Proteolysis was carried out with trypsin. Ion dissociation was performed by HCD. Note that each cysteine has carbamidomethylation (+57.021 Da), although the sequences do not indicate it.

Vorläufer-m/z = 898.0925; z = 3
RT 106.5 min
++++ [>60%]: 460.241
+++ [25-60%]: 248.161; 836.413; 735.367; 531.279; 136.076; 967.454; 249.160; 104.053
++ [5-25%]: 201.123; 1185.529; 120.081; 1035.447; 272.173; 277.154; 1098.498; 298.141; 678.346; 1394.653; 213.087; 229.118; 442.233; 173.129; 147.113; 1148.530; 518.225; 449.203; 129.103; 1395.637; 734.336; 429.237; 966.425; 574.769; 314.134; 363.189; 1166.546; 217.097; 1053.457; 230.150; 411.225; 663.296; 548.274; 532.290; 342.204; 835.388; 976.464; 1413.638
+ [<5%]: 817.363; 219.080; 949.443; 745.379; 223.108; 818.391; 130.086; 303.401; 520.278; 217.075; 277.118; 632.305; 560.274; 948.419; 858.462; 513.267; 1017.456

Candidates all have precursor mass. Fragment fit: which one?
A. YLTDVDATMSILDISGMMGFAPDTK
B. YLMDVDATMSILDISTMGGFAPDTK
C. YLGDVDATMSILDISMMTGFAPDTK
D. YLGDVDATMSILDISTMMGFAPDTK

The answer is C. Counting the matched b and y ions gives 8 for A, 8 for B, 22 for C and 20 for D.

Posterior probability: 0.99
Ion assignments:
imm(M): 104.053
imm(F): 120.081
y1-H2O: 129.103
y1-NH3: 130.086
imm(Y): 136.076
y1: 147.113
int(SI-CO): 173.129
int(SI): 201.123
int(PD): 213.087
int(MS): 219.080
int(LD): 229.118
y2-H2O: 230.150
y2: 248.161
a2: 249.160
b2: 277.154
int(PDT): 314.134
int(ILD): 342.204
y3: 363.189
int(SILD): 429.237
y4-H2O: 442.233
b4: 449.203
y4: 460.241
y5-H2O: 513.267
a5: 520.278
y5: 531.279
b5: 548.274
b6: 663.296
y6: 678.346
b7: 734.336
y7: 735.367
b8: 835.388
y8: 836.413
b9-H2O: 948.419
y9-H2O: 949.443
b9: 966.425
y9: 967.454
b10-H2O: 1035.447
b10: 1053.457
y10: 1098.498
b11-H2O: 1148.530
b11: 1166.546
y11: 1185.529
b13: 1394.653
y13-H2O: 1395.637
y13: 1413.638